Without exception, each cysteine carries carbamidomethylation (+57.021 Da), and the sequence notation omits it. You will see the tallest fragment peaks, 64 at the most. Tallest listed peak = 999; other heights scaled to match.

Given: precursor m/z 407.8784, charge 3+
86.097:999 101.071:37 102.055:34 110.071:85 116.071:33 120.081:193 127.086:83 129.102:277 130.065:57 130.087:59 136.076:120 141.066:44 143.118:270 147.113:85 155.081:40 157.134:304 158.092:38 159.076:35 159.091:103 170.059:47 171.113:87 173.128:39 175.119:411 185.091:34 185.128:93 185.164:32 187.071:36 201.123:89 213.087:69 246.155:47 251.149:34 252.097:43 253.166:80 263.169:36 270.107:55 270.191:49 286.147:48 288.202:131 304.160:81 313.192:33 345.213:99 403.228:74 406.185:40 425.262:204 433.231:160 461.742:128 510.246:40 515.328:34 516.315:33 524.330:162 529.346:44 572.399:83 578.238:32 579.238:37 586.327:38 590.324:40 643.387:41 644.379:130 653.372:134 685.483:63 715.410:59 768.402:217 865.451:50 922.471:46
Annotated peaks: y1 +R = 175.119, y2 +L = 288.202, y3 +H = 425.262, y4 +V = 524.330, y5 +E = 653.372, y6 +D = 768.402, y7 +P = 865.451, y7^2+ = 433.231, y8 +G = 922.471, y8^2+ = 461.742, b2 +LA = 185.128, y1-17 = 158.092, y2-18 = 270.191, y9-18^2+ = 510.246, a2 = 157.134, int(GP-28) = 127.086, int(GP) = 155.081, int(AD-28) = 159.076, int(PD-28) = 185.091, int(AD) = 187.071, int(PD) = 213.087, int(HL) = 251.149, int(DGP) = 270.107, L/I immonium = 86.097, E immonium = 102.055, H immonium = 110.071
Likeliest peptide: LADGPDEVHLR
P(correct): 99%
Alternatives: nothing close
PTMs: none | Molecular formula: C52H84N16O18 | Calculated mass: 1220.6149 Da | Error: -1.3 ppm | Explained intensity: 57% | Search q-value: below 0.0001 | Protein: Acyl-CoA dehydrogenase (DPMN_187919, A0A9D4DPW6) | Position in protein: 393-403 | Protein's organism: Dreissena polymorpha

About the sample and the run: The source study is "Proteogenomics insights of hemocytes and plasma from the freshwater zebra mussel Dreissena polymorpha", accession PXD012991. Source organism: Dreissena polymorpha. The protease used was trypsin. Measurements were performed with Q Exactive as the instrument.